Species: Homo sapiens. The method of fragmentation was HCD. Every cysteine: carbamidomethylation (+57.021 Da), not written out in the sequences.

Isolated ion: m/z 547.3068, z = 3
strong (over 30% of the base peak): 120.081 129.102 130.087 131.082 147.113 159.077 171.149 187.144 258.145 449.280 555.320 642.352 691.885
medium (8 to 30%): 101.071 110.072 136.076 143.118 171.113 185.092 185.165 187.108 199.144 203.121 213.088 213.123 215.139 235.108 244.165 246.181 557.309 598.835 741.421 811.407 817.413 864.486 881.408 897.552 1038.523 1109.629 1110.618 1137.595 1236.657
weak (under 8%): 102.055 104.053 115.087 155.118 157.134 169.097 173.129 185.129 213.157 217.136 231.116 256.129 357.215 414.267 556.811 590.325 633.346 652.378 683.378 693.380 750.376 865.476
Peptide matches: {"SAVVSSPDPIRGEVVK": "99%"}
PTMs: none
Formula: C71H122N20O24
Monoisotopic mass: 1638.8941 Da
Explained intensity: 70%
Bond coverage: 9 of 15
Stretches of unproven order: S1-A2, P7-D8, P9-E13
Ion assignments:
- 642.352: y12²⁺
- 159.077: b2
- 147.113: y1
- 258.145: b3
- 691.885: y13²⁺
- 131.082: a2
- 449.280: y8²⁺
- 129.102: y1-H2O
- 555.320: y10²⁺
- 171.149: internal-VV-CO
- 130.087: y1-NH3
- 897.552: y8
- 598.835: y11²⁺
- 246.181: y2
- 741.421: y14²⁺
- 213.088: internal-PD
- 1109.629: y10
- 199.144: internal-VV
- 143.118: internal-AV-CO
- 187.108: internal-VS
- 171.113: internal-AV
- 185.092: internal-SP
- 173.129: y3²⁺
- 102.055: imm E
- 169.097: internal-VS-H2O
- 652.378: internal-PIRGEV
- 683.378: y13-NH3²⁺
- 590.325: y11-NH3²⁺
- 357.215: b4
- 633.346: y12-H2O²⁺